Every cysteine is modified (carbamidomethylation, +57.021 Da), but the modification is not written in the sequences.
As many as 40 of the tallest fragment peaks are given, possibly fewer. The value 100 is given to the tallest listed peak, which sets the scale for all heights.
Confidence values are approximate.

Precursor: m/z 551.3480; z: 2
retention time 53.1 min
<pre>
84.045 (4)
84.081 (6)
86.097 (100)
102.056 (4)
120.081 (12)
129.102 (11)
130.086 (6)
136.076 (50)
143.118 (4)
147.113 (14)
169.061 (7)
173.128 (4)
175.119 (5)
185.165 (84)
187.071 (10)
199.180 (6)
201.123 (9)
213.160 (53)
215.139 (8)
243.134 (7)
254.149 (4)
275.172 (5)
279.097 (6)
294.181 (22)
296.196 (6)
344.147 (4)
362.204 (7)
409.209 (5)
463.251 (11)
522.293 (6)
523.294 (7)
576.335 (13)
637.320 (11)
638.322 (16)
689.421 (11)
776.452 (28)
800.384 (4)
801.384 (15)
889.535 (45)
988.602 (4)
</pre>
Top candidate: LVLSLLTSGAK [99%]
PTMs: none | Formula: C50H92N12O15 | Calculated mass: 1100.6805 Da | Explained intensity: 65% | Order not fixed by the main ion series: G9-A10
Annotated peaks:
<pre>
84.045 (4) (?)
84.081 (6) (imm(K-NH3))
86.097 (100) (imm(L/I))
102.056 (4) (?)
120.081 (12) (?)
129.102 (11) (y(1)-H2O)
130.086 (6) (y(1)-NH3)
136.076 (50) (?)
143.118 (4) (?)
147.113 (14) (y(1))
169.061 (7) (?)
173.128 (4) (?)
175.119 (5) (?)
185.165 (84) (a(2))
187.071 (10) (?)
199.180 (6) (?)
201.123 (9) (y(2)-NH3)
213.160 (53) (b(2))
215.139 (8) (LT internal)
243.134 (7) (?)
254.149 (4) (?)
275.172 (5) (y(3))
279.097 (6) (?)
294.181 (22) (?)
296.196 (6) (?)
344.147 (4) (?)
362.204 (7) (y(4))
409.209 (5) (?)
463.251 (11) (y(5))
522.293 (6) (?)
523.294 (7) (?)
576.335 (13) (y(6))
637.320 (11) (?)
638.322 (16) (?)
689.421 (11) (y(7))
776.452 (28) (y(8))
800.384 (4) (?)
801.384 (15) (?)
889.535 (45) (y(9))
988.602 (4) (y(10))
</pre>

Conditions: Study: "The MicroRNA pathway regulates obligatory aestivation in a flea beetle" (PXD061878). The biological material was derived from Psylliodes chrysocephalus. Sample conditions: material: whole body, adult females (pool of 4). The enzyme used for digestion was trypsin. Peptides were fragmented with HCD and the spectra were recorded on Q Exactive.